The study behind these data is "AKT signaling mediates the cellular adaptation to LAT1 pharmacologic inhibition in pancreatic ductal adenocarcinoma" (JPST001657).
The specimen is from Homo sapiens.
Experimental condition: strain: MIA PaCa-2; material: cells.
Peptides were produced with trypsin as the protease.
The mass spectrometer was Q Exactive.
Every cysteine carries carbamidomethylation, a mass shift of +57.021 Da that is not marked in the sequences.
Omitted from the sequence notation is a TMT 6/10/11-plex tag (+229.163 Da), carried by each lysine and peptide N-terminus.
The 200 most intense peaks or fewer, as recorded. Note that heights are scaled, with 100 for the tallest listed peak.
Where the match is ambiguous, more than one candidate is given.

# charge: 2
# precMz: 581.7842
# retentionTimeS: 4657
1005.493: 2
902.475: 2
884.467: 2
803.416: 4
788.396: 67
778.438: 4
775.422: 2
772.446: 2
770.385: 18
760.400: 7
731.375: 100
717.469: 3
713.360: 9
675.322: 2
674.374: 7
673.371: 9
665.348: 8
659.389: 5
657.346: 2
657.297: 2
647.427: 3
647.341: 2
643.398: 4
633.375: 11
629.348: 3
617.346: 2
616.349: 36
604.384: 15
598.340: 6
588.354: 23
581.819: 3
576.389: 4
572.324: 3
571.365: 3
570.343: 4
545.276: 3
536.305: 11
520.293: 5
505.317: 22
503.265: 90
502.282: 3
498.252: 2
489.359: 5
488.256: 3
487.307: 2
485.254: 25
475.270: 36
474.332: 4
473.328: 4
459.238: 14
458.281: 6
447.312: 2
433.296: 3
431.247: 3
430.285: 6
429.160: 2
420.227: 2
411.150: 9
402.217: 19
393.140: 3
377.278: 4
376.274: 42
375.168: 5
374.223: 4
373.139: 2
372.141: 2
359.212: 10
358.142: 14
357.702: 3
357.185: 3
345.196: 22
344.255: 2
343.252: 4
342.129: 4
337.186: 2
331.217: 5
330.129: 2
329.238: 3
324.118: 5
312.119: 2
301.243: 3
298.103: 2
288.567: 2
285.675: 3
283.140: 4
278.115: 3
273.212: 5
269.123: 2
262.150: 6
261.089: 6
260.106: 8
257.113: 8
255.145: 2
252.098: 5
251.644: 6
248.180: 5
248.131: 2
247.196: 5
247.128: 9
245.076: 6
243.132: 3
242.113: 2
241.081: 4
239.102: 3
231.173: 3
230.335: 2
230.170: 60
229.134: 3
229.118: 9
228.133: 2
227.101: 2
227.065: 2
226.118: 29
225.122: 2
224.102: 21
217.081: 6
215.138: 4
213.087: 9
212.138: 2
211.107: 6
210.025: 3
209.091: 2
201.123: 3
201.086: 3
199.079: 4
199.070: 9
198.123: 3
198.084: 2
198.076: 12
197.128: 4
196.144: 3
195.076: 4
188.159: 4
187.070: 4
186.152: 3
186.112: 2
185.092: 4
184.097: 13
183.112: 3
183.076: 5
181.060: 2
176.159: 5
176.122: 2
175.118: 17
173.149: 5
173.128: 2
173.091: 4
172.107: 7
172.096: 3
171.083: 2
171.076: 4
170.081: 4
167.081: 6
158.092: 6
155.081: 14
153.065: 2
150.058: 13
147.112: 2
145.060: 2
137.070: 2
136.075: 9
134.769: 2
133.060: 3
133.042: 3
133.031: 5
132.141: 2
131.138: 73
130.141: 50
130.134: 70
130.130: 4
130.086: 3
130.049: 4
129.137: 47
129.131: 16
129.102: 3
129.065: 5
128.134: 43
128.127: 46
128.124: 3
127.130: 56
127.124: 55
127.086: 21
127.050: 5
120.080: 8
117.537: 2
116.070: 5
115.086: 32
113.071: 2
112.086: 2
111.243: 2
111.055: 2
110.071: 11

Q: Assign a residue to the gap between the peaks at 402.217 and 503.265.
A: The peaks are 101.048 apart, matching threonine (T) with residue mass 101.048.

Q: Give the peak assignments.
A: int(GP-CO) (127.086), reporter ion (127.124), reporter ion (127.130), reporter ion (128.124), reporter ion (128.127), reporter ion (128.134), reporter ion (129.131), reporter ion (129.137), reporter ion (130.130), reporter ion (130.134), reporter ion (130.141), reporter ion (131.138), reporter ion isotope (132.141), y1 (150.058), int(GP) (155.081), int(TL-H2O) (197.128), int(PQ-CO) (198.123), int(LD-CO) (201.123), int(TL) (215.138), int(PQ) (226.118), int(LD) (229.118), intact tag (230.170), intact tag isotope (231.173), y2-H2O (260.106), y2-NH3 (261.089), y2 (278.115), int(GPQ) (283.140), b1 (345.196), y3-NH3 (358.142), a2 (374.223), y3 (375.168), b2 (402.217), a3 (475.270), b3-H2O (485.254), b3 (503.265), a4 (588.354), b4-H2O (598.340), b4 (616.349), b5-H2O (713.360), b5 (731.375), a6 (760.400), b6-H2O (770.385), b6 (788.396)

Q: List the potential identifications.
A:
1. DGTLDGPQM (prob. 99%)